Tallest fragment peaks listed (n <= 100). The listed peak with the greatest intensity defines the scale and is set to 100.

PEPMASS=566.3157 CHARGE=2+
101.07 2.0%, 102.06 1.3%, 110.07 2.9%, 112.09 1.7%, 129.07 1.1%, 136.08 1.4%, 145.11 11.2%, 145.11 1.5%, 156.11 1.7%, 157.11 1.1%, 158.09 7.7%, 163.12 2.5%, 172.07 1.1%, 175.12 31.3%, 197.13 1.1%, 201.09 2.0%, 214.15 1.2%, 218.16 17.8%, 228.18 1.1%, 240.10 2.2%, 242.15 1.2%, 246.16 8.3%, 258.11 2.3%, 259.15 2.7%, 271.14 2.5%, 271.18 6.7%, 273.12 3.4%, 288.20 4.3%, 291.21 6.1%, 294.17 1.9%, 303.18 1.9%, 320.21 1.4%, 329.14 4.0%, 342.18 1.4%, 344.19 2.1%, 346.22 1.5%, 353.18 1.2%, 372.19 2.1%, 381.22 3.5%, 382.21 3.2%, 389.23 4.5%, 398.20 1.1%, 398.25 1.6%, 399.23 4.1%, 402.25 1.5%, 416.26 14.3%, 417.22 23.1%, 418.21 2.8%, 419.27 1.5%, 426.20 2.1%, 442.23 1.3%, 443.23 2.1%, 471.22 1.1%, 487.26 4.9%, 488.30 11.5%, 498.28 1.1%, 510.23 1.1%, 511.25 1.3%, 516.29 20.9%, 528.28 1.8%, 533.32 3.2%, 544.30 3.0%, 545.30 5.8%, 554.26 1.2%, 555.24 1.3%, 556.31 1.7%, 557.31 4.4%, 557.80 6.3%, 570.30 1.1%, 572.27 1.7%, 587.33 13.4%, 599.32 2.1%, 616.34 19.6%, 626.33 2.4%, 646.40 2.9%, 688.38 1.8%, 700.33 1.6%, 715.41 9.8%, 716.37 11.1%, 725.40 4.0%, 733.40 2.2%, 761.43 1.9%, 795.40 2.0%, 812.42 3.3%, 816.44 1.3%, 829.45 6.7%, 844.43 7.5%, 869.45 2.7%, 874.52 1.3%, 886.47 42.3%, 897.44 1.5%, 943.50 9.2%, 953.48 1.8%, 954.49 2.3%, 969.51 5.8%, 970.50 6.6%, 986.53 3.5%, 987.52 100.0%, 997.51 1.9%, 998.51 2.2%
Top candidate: (+144.10)-TGNVAEQLR (0.99)
Modified residues: an iTRAQ 4-plex tag on the N-terminus
Theoretical neutral mass: 1130.6166 Da
Mass error: +0.2 ppm
Bonds covered: 8 of 8
Taxon: Mus musculus
Observed mass: 1130.617 Da
Stretches of unproven order: none
Ions assigned: 101.07 immonium Q, 102.06 immonium E, 112.09 immonium R-NH3, 145.11 tag ion, 157.11 y1-H2O, 158.09 y1-NH3, 172.07 internal GN, 175.12 y1, 201.09 internal AE, 214.15 internal QL-CO, 218.16 a1, 240.10 internal EQ-H2O, 242.15 internal QL, 246.16 b1, 258.11 internal EQ, 271.14 internal GNV, 271.18 y2-NH3, 288.20 y2, 303.18 b2, 329.14 internal AEQ, 342.18 internal GNVA, 389.23 a3, 398.25 y3-H2O, 399.23 y3-NH3, 416.26 y3, 417.22 b3, 442.23 internal AEQL, 488.30 a4, 498.28 b4-H2O, 516.29 b4, 528.28 y4-NH3, 545.30 y4, 557.31 p-H2O 2+, 557.80 p-NH3 2+, 570.30 b5-NH3, 587.33 b5, 599.32 y5-NH3, 616.34 y5, 688.38 a6, 715.41 y6, 716.37 b6, 812.42 y7-NH3, 816.44 a7, 829.45 y7, 844.43 b7, 869.45 y8-NH3, 886.47 y8

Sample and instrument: Derived from Mus musculus. Conditions of this sample: material: sperm; itraq mix: Cmtm4 knockout and wild type. The proteins were cleaved with trypsin. Analysis was carried out on Q Exactive.